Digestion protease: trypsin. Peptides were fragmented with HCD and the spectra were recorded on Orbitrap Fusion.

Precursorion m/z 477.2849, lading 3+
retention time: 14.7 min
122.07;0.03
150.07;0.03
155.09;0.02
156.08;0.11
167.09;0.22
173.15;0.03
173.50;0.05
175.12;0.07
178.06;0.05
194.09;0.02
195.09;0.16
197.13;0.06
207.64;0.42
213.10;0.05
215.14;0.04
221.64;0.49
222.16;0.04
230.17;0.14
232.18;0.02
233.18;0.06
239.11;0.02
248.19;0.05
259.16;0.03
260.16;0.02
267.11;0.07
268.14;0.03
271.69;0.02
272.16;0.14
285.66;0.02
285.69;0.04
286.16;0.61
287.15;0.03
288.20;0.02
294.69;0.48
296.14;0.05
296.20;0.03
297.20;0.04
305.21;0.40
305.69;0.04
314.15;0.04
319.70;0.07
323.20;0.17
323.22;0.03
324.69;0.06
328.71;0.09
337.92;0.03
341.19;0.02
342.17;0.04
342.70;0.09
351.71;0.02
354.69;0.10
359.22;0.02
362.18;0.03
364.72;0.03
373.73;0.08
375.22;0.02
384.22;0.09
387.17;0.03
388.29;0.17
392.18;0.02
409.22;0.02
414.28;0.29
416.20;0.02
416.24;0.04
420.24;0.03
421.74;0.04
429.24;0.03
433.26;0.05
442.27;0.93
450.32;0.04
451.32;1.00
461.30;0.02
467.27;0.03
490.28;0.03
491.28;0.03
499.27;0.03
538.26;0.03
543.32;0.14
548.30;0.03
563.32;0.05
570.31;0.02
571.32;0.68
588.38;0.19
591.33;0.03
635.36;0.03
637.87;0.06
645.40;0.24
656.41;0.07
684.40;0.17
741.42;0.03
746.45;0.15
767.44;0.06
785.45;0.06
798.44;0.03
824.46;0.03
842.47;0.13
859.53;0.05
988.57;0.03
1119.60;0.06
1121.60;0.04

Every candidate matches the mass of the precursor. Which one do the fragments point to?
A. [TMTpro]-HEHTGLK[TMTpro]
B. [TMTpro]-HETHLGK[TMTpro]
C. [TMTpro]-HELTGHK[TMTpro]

C - [TMTpro]-HELTGHK[TMTpro]. The number of matched b and y ions is 8 for A, 7 for B and 18 for C.

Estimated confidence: confident
Peak assignments: 167.09: int GH-CO, 195.09: int GH, 197.13: int LT-H2O, 215.14: int LT, 221.64: b1^2, 286.16: b2^2, 294.69: y2^2, 296.14: int TGH, 305.21: whole tag, 323.20: y3^2, 342.70: b3^2, 364.72: y4-H2O^2, 373.73: y4^2, 384.22: b4-H2O^2, 409.22: int LTGH, 414.28: a1, 421.74: b5^2, 442.27: b1, 451.32: y1, 543.32: a2, 571.32: b2, 588.38: y2, 645.40: y3, 656.41: a3, 684.40: b3, 746.45: y4, 767.44: b4-H2O, 785.45: b4, 824.46: b5-H2O, 842.47: b5, 859.53: y5, 988.57: y6